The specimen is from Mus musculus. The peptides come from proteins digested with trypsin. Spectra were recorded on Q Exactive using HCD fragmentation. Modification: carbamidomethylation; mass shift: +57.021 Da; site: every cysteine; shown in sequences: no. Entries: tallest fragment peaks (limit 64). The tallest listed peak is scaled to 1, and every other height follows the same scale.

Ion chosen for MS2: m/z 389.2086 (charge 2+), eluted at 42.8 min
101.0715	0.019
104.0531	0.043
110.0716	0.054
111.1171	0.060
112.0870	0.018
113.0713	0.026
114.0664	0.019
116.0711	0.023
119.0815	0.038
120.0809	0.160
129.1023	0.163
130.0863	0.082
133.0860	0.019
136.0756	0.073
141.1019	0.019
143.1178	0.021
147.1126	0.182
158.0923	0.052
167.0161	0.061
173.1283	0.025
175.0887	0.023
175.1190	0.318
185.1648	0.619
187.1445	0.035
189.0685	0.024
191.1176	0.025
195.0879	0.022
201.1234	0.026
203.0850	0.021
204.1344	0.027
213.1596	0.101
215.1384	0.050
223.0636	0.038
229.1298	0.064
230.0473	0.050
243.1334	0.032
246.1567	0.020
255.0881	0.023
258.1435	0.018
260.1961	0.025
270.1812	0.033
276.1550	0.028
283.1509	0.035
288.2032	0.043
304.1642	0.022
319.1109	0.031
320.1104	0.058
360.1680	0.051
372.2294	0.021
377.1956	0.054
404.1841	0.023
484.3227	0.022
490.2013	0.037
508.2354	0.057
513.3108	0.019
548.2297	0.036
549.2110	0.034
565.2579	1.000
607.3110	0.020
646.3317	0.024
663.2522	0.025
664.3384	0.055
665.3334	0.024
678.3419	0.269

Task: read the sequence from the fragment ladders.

Precursor neutral mass is 776.403 Da (m/z 389.2086, charge state 2+).

y series read C-terminus first; origin at water plus a proton (19.018):
y1 175.1190: +156.1012 = R
y2 246.1567: +71.0377 = A
y3 377.1956: +131.0389 = M
y4 508.2354: +131.0398 = M
y5 565.2579: +57.0225 = G
y6 678.3419: +113.0840 = L/I
The last y ion falls 99.07 short of MH+, which corresponds to V

b ions: N-terminus first, starting mass one proton (1.007):
b2 213.1596: +212.1523 = a gap that fits L/I + V (order open)
b3 270.1812: +57.0216 = G

matched_peptide = VLGMMAR; calculated_mass = 776.404 Da. The masses do not tell L from I, so that choice is not read from the ladders.

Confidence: 0.99
Assigned peaks: y5 565.2579 | a2 185.1648 | y1 175.1190 | y6 678.3419 | b2 213.1596 | y2-NH3 229.1298 | internal GMM 320.1104 | y4 508.2354 | y3 377.1956 | y1-NH3 158.0923 | y3-NH3 360.1680 | Imm-M 104.0531 | y5-NH3 548.2297 | b3 270.1812 | internal GM 189.0685 | internal MA-CO 175.0887 | internal MA 203.0850 | y2 246.1567 | Imm-R-NH3 112.0870